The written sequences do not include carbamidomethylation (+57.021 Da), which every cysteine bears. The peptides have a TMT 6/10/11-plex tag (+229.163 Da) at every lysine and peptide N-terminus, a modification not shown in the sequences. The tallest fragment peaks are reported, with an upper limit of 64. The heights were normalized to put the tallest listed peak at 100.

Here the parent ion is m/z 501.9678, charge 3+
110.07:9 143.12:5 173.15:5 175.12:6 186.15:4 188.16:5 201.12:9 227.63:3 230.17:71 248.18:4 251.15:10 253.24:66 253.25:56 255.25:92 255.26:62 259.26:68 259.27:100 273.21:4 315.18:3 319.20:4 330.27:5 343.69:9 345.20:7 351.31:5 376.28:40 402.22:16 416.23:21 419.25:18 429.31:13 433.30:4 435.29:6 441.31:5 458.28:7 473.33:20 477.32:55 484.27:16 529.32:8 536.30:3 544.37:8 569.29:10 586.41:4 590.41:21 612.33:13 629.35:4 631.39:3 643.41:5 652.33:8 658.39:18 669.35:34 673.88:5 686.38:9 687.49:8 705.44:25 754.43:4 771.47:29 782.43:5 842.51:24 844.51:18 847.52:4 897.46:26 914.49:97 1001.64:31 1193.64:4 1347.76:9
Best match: RDQGIDITK
Estimated confidence: confident
Alternatives: -
Modifications: only the fixed ones
Molecular formula: C59[13C]8H116N16[15N]2O20
Calculated mass: 1502.8822 Da
Precursor error: -0.4 ppm
Explained intensity: 36%
Bond coverage: 7 of 8
Protein: Molecular chaperone DnaK (MGAL_10B029984, A0A8B6FW92)
Organism: Mytilus galloprovincialis
Fragment annotation:
* 914.49 = b6
* 230.17 = tag ion
* 477.32 = y2
* 376.28 = y1
* 669.35 = b4-NH3
* 897.46 = b6-NH3
* 705.44 = y4
* 590.41 = y3
* 658.39 = a4
* 484.27 = b2-NH3
* 612.33 = b3-NH3
* 251.15 = b2++
* 686.38 = b4
* 343.69 = b4++
* 782.43 = b5-NH3
* 629.35 = b3
* 315.18 = b3++

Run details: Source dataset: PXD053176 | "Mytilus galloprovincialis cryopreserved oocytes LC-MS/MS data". Material from Mytilus galloprovincialis was analysed. Recorded for this sample: material: oocytes; multiplexed conditions: seawater control, DMSO 1.5 M, ethylene glycol 1.5 M, each cryoprotectant with flash freezing or monitored slow freezing; fraction: 4. The protease used was trypsin. The instrument in this experiment was LTQ Orbitrap Elite.